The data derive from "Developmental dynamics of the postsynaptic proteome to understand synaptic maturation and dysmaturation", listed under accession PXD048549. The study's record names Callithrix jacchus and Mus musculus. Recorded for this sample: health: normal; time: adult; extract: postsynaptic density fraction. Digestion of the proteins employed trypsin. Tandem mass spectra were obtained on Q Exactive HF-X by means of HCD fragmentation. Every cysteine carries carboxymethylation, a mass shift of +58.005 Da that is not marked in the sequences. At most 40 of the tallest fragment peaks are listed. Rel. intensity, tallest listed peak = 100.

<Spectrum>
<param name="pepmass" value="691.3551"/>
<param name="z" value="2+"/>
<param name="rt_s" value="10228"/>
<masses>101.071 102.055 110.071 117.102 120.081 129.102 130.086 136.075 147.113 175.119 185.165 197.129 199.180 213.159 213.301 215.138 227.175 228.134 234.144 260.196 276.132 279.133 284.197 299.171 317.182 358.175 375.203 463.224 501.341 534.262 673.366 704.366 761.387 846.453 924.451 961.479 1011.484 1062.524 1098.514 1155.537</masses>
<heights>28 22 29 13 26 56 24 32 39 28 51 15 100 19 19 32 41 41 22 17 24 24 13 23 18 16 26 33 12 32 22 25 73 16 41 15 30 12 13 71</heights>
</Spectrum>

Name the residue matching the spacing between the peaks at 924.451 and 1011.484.
For a gap of 87.033, the match is serine (S), with residue mass 87.032.

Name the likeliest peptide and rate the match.
#1 LLGSSYGGLAGGSSR - 99%

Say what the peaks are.
199.18 is a2; 761.39 is y9; 1155.54 is y13; 228.13 is GGL internal; 227.18 is b2; 924.45 is y10; 463.22 is y5; 136.08 is imm(Y); 534.26 is y6; 1011.48 is y11; 175.12 is y1; 704.37 is y8; 299.17 is GGLA internal; 284.20 is b3; 1098.51 is y12

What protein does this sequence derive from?
CLIP-associating protein 1 (CLASP1, F6UNK3, Callithrix jacchus), residues 693 to 707.

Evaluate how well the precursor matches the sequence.
m/z calculated: 691.3571. Resulting error: -3.0 ppm.

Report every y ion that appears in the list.
y1, y5, y6, y8, y9, y10, y11, y12 and y13.

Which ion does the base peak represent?
It is a2 at m/z 199.180: the first 2 residues (LL), charge 1+, minus CO.